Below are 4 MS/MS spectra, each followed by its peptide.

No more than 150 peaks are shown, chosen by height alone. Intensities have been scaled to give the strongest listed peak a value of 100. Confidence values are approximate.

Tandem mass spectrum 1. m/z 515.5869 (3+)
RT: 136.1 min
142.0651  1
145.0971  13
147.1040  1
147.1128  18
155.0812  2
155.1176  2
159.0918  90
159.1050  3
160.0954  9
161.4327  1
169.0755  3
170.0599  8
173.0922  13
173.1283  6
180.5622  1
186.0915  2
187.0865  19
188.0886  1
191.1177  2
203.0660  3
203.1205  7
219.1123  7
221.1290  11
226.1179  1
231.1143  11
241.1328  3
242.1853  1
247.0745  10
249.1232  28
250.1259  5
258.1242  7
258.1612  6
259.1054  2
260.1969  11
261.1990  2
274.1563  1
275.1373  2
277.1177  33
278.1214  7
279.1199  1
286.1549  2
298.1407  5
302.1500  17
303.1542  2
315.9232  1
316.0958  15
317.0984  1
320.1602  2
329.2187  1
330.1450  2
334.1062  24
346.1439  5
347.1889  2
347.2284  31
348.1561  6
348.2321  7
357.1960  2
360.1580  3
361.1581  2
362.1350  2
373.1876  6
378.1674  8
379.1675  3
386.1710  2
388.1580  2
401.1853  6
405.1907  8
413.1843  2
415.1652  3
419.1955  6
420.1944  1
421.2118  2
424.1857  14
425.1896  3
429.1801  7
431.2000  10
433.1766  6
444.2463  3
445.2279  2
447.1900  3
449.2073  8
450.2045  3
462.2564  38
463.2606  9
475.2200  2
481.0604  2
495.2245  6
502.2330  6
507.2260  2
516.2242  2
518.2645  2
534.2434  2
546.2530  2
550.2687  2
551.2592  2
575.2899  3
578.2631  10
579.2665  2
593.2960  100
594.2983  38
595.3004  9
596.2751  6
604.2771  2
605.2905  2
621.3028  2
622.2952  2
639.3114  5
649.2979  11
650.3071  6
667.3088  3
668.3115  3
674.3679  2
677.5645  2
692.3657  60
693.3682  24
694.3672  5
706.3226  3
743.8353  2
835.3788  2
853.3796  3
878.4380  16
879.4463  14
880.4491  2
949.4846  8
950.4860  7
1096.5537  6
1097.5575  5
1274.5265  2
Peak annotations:
y5: 593.2960
W immonium: 159.0918
y6: 692.3657
y5 isotope: 594.2983
y4: 462.2564
FE internal: 277.1177
y3: 347.2284
TF internal: 249.1232
MDS internal: 334.1062
y6 isotope: 693.3682
y1: 147.1128
b3-H2O: 302.1500
y7: 878.4380
MDS-H2O internal: 316.0958
FEF internal: 424.1857
y7 isotope: 879.4463
b2: 173.0922
a2: 145.0971
y2: 260.1969
TF-CO internal: 221.1290
VM internal: 231.1143
b6-H2O: 649.2979
b5-H2O: 578.2631
MD internal: 247.0745
W immonium isotope: 160.0954
y5 2nd isotope: 595.3004
y4 isotope: 463.2606
b4: 449.2073
FAW internal: 405.1907
y8: 949.4846
TFE internal: 378.1674
VM-CO internal: 203.1205
y8 isotope: 950.4860
y3 isotope: 348.2321
AW internal: 258.1242
FA internal: 219.1123
FE internal isotope: 278.1214
WV-CO internal: 258.1612
y9: 1096.5537
VMDS internal: 433.1766
b6-H2O isotope: 650.3071
FEFA internal: 495.2245
EFA internal: 348.1561
b5: 596.2751
y6 2nd isotope: 694.3672
VMD internal: 346.1439
TF internal isotope: 250.1259
y9 isotope: 1097.5575
a6: 639.3114
y4-H2O: 444.2463
b6: 667.3088
TFE internal isotope: 379.1675
MDSL internal: 447.1900
FEF internal isotope: 425.1896
y5-H2O: 575.2899
TFE-H2O internal: 360.1580
DS internal: 203.0660
WV internal: 286.1549
FA-CO internal: 191.1177
b3: 320.1602
b7-H2O: 835.3788
b5-H2O isotope: 579.2665
y2 isotope: 261.1990
EFA-H2O internal: 330.1450
y7 2nd isotope: 880.4491
b2-H2O: 155.0812
b3-H2O isotope: 303.1542
FE-H2O internal: 259.1054
y4-NH3: 445.2279
y3-H2O: 329.2187
y2-H2O: 242.1853
MDS-H2O internal isotope: 317.0984
Interpretation: ATFEFAWVMDSLK (0.99)
Modified residues: none
Bond coverage: 11 of 12

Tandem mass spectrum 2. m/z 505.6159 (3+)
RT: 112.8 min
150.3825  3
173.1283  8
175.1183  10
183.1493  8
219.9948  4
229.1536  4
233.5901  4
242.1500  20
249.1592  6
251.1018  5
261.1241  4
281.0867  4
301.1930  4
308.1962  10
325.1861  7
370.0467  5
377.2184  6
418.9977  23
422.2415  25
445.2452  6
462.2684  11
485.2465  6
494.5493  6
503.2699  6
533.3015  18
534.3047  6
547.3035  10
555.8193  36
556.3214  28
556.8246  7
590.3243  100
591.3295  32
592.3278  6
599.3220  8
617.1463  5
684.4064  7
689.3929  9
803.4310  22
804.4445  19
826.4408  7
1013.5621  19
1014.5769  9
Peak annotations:
y6: 590.3243
y11++: 555.8193
y6 isotope: 591.3295
y11++ isotope: 556.3214
PPIN internal: 422.2415
y8: 803.4310
b3: 242.1500
y10: 1013.5621
y5: 533.3015
y4: 462.2684
PPI internal: 308.1962
y1: 175.1183
y11-NH3++: 547.3035
y7: 689.3929
b6: 599.3220
y11++ 2nd isotope: 556.8246
PIN internal: 325.1861
b8: 826.4408
y4-NH3: 445.2452
y5 isotope: 534.3047
y6 2nd isotope: 592.3278
YP internal: 261.1241
Interpretation: AGIYPPINVGASLSR (0.99)
Modified residues: none
Bond coverage: 10 of 14

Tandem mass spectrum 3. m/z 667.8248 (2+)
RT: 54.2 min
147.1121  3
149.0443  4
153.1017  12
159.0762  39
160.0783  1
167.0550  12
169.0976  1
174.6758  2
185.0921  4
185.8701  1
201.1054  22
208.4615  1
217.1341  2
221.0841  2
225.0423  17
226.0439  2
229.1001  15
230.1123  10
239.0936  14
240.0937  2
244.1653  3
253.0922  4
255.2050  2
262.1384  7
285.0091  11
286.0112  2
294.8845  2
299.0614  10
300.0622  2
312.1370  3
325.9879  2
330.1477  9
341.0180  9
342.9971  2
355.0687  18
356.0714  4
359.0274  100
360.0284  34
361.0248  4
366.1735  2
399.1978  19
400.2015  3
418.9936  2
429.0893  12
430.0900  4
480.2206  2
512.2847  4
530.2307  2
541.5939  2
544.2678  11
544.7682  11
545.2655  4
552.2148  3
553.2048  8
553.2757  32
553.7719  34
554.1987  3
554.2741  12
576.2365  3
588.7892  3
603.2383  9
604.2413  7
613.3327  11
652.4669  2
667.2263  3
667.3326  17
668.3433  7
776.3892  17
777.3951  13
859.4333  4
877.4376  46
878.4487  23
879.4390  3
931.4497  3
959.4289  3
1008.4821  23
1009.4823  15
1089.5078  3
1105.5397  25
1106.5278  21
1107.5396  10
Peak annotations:
y7: 877.4376
b2: 159.0762
y9++: 553.2757
y9: 1105.5397
y7 isotope: 878.4487
y8: 1008.4821
y3: 399.1978
y6: 776.3892
y8 isotope: 1009.4823
y6 isotope: 777.3951
y9-H2O++: 544.2678
y5: 613.3327
y9-H2O++ isotope: 544.7682
b3: 230.1123
PMT internal: 330.1477
y2: 262.1384
y4: 512.2847
y7-H2O: 859.4333
y9-H2O++ 2nd isotope: 545.2655
y1: 147.1121
y10++: 588.7892
PMT-H2O internal: 312.1370
y3 isotope: 400.2015
IHD internal: 366.1735
b2 isotope: 160.0783
Interpretation: TGAPMTYTIHDK (0.99)
Modified residues: none
Bond coverage: 10 of 11

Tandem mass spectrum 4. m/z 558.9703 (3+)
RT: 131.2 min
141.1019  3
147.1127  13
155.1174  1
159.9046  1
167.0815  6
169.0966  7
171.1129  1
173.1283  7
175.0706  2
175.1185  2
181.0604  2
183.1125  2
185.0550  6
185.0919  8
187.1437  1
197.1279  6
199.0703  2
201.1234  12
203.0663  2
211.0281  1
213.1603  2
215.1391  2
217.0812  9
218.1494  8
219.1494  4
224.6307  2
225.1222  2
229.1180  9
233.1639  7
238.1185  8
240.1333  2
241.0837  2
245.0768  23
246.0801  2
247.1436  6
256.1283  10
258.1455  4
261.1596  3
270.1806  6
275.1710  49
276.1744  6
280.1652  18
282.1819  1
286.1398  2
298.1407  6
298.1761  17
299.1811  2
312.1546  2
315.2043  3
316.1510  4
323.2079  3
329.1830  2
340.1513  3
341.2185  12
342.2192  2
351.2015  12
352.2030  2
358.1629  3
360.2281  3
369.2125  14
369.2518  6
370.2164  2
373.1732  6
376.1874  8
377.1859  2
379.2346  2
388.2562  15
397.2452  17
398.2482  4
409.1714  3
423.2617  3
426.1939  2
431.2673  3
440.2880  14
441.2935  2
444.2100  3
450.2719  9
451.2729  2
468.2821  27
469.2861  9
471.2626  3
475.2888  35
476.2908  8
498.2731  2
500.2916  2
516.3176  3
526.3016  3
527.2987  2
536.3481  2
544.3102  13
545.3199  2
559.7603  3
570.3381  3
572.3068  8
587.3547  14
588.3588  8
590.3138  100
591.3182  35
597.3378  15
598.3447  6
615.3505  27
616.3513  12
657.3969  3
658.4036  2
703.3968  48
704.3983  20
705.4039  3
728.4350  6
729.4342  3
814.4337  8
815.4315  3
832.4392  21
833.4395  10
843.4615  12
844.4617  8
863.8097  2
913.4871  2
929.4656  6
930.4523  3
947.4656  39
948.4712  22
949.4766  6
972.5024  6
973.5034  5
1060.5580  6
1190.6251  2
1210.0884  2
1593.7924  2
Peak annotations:
y6: 590.3138
y3: 275.1710
y7: 703.3968
y9: 947.4656
y5: 475.2888
y6 isotope: 591.3182
b5: 468.2821
b6: 615.3505
DE internal: 245.0768
y9 isotope: 948.4712
y8: 832.4392
y7 isotope: 704.3983
PSI-H2O internal: 280.1652
PSI internal: 298.1761
PSIV internal: 397.2452
y4: 388.2562
b6-H2O: 597.3378
a6: 587.3547
b4: 369.2125
a5: 440.2880
y1: 147.1127
PSIVF internal: 544.3102
b8: 843.4615
a4: 341.2185
b6 isotope: 616.3513
b4-H2O: 351.2015
y2-NH3: 201.1234
b3: 256.1283
y8 isotope: 833.4395
b5-H2O: 450.2719
ID internal: 229.1180
DE-CO internal: 217.0812
b5 isotope: 469.2861
b8 isotope: 844.4617
b3-H2O: 238.1185
y6-H2O: 572.3068
y8-H2O: 814.4337
y2: 218.1494
a6 isotope: 588.3588
y5 isotope: 476.2908
FID internal: 376.1874
PS internal: 185.0919
FI-CO internal: 233.1639
b2: 169.0966
VF internal: 247.1436
DSIG internal: 373.1732
b6-H2O isotope: 598.3447
b7: 728.4350
y9 2nd isotope: 949.4766
b9: 972.5024
y10: 1060.5580
y3 isotope: 276.1744
LDS-H2O internal: 298.1407
y9-H2O: 929.4656
PS-H2O internal: 167.0815
DS-H2O internal: 185.0550
b9 isotope: 973.5034
y3-NH3: 258.1455
PSIV internal isotope: 398.2482
VF-CO internal: 219.1494
LDS internal: 316.1510
IDE internal: 358.1629
y7 2nd isotope: 705.4039
a2: 141.1019
y8-H2O isotope: 815.4315
IDE-H2O internal: 340.1513
FI internal: 261.1596
IVF internal: 360.2281
b7 isotope: 729.4342
PSIVFI internal: 657.3969
b5-H2O isotope: 451.2729
SIGA internal: 329.1830
PSIVFI internal isotope: 658.4036
PSI internal isotope: 299.1811
DS internal: 203.0663
b4 isotope: 370.2164
a5 isotope: 441.2935
b4-H2O isotope: 352.2030
a4 isotope: 342.2192
DE internal isotope: 246.0801
IV internal: 213.1603
DS-CO internal: 175.0706
IG internal: 171.1129
Interpretation: APSIVFIDELDSIGAK (0.99)
Modified residues: none
Bond coverage: 14 of 15

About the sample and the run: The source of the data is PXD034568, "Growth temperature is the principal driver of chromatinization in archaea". Digest: trypsin. The spectra come from Q Exactive, and fragmentation was by HCD.